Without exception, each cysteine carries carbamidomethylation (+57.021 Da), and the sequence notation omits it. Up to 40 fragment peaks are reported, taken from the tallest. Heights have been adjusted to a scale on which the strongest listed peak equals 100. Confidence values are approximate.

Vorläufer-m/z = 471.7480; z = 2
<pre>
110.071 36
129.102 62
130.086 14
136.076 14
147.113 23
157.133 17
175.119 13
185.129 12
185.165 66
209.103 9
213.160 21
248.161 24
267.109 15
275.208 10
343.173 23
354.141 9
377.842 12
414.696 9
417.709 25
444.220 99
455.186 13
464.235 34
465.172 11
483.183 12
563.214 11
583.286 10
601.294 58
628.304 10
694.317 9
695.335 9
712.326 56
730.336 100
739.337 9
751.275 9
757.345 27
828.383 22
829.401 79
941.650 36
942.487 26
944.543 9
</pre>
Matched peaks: 147.11 = y1, 248.16 = y2, 464.24 = y4, 601.29 = y5, 730.34 = y6, 829.40 = y7, 213.16 = b2, 695.34 = b6, 129.10 = y1-H2O, 130.09 = y1-NH3, 583.29 = y5-H2O, 712.33 = y6-H2O, 185.17 = a2, 942.49 = prec, 267.11 = int(EH), 354.14 = int(EHS), 455.19 = int(HSET), 483.18 = int(EHSE), 110.07 = Imm-H
Best hit: LVEHSETK
Assignment confidence: high
Not ruled out: n/a
Chemical formula: C40H67N11O15; Calculated mass: 941.4818 Da; Explained intensity: 63%; Bond coverage: 6 of 7; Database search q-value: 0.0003; Order not shown by the fragments: S5-E6

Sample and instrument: Proteins were digested with trypsin. Spectra from Orbitrap Exploris 480.